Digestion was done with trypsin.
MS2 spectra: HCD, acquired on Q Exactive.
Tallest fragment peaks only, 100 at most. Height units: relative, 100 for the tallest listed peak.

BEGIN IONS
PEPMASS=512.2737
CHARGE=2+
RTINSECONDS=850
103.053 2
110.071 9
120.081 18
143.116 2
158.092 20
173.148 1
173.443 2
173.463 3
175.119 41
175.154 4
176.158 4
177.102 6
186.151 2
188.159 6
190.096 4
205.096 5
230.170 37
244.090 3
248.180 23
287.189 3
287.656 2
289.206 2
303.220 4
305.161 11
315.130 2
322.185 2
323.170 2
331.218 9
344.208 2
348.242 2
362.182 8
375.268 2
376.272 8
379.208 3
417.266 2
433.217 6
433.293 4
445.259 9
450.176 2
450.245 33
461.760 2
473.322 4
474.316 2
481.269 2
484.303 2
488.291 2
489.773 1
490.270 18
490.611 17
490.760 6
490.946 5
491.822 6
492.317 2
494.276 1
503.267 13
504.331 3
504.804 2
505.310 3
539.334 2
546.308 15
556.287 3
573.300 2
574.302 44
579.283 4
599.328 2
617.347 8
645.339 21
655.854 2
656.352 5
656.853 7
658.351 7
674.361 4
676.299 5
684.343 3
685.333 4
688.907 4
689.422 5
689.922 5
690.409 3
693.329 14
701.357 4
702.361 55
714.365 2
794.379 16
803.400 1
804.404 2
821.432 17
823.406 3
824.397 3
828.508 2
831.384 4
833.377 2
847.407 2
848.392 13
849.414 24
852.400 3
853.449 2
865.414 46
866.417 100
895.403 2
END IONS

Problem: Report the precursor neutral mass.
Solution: In daltons, 1022.533, from (m/z − 1.00728) × 2.

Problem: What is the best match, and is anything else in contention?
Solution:
- (tmt)-TNEAGFR	99%

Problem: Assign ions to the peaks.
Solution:
- b5, 702.36
- b3, 574.30
- y1, 175.12
- cleaved tag, 230.17
- y4, 450.25
- b4, 645.34
- y1-17, 158.09
- imm(F), 120.08
- a3, 546.31
- y6, 693.33
- precursor-18^2, 503.27
- y2-17, 305.16
- b2, 445.26
- b1, 331.22
- y3-17, 362.18
- a4, 617.35
- int GF-28, 177.10
- y4-17, 433.22
- y6-17, 676.30
- int GF, 205.10
- a1, 303.22
- y5, 579.28
- b5-17, 685.33
- a5, 674.36
- y3, 379.21
- b3-18, 556.29
- int NE, 244.09
- y2, 322.19
- int NEA, 315.13
- a2, 417.27

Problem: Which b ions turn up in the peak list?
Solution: b1, b2, b3, b4 and b5.

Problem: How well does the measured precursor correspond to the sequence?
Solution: The error is -1.9 ppm, given a calculated m/z of 512.2747.